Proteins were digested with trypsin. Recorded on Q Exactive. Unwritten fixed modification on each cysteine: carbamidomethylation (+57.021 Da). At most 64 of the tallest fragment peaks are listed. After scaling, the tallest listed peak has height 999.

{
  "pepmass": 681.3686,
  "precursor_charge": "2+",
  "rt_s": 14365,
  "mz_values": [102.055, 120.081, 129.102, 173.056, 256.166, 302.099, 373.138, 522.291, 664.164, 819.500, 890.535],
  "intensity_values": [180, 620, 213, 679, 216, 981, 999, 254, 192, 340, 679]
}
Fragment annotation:
| m/z | ion |
|---|---|
| 522.291 | y4 |
| 819.500 | y7 |
| 890.535 | y8 |
| 173.056 | b1 |
| 302.099 | b2 |
| 373.138 | b3 |
| 129.102 | y1-18 |
| 256.166 | internal-AAI |
| 102.055 | E immonium |
| 120.081 | F immonium |
Possible identities:
1) [+43.0058]-EEAVAAIIEFVK (confidence 0.90)
Mods: carbamylation on the N-terminus; Formula: C62H100N14O20; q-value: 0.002; Precursor neutral mass: 1360.723 Da; Stretches of unproven order: A6-I8, E9-K12